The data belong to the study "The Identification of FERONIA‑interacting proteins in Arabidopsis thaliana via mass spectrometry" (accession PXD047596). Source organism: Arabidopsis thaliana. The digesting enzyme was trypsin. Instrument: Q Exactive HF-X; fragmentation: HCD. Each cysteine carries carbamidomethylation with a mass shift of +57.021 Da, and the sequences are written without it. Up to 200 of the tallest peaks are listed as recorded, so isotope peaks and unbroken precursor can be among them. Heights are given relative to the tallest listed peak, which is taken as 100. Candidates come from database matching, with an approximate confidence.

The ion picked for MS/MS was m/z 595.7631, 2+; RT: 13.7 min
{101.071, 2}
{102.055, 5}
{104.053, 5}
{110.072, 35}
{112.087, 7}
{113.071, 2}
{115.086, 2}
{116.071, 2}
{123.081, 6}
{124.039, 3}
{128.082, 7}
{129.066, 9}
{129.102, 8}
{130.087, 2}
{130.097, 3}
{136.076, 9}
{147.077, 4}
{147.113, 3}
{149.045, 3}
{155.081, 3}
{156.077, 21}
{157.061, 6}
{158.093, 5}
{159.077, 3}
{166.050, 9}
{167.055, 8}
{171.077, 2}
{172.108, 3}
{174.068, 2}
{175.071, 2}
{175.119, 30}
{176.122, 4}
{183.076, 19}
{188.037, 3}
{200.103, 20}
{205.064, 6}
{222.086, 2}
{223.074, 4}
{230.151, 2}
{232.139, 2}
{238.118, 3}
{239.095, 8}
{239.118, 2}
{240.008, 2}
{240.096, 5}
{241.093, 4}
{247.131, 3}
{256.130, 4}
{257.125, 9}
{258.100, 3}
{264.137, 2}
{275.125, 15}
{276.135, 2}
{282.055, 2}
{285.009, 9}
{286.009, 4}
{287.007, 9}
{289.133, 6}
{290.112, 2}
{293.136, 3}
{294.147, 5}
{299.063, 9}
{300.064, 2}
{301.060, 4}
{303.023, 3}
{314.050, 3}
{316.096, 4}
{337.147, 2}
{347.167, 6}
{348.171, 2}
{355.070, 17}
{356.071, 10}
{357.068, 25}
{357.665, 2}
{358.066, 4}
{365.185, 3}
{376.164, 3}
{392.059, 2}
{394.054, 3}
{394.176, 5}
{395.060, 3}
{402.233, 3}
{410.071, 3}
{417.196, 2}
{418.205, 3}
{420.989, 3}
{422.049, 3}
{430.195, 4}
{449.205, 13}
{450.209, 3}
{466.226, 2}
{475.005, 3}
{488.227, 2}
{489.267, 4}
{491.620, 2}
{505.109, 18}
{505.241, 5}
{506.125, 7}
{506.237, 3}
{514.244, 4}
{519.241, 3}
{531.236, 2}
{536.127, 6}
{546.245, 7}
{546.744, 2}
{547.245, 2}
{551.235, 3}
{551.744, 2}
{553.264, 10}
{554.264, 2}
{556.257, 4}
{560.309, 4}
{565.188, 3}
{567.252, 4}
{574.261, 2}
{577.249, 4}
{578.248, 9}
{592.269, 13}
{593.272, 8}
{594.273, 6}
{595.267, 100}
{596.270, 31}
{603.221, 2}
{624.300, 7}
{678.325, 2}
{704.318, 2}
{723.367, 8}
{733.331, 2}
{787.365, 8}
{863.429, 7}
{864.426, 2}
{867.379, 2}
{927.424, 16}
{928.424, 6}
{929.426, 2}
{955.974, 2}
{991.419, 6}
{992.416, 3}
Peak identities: 147.113 is y1 +K, 294.147 is y2 +M[+15.9949], 365.185 is y3 +A, 553.264 is y5 +ST, 624.300 is y6 +A, 787.365 is y7 +Y, 991.419 is y9 +GM[+15.9949], 200.103 is b2 +AQ, 257.125 is b3 +G, 129.102 is y1-18, 130.087 is y1-17, 230.151 is y2-64, 276.135 is y2-18, 402.233 is y4-64, 449.205 is y4-17, 489.267 is y5-64, 723.367 is y7-64, 927.424 is y9-64, 551.235 is y10-18^2+, 183.076 is b2-17, 574.261 is b6-64, 172.108 is a2, 101.071 is imm Q, 104.053 is imm M, 136.076 is imm Y, 450.209 is y4-17 13C, 554.264 is y5 13C, 928.424 is y9-64 13C, 929.426 is y9-64 13C2, 992.416 is y9 13C
Proposed peptide: AQGM[+15.9949]YASTAM[+15.9949]K
Confidence: 99%
Monoisotopic mass: 1189.5107 Da | Precursor mass error: +0.8 ppm | Bond coverage: 8 of 10 | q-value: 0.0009 | Precursor neutral mass: 1189.512 Da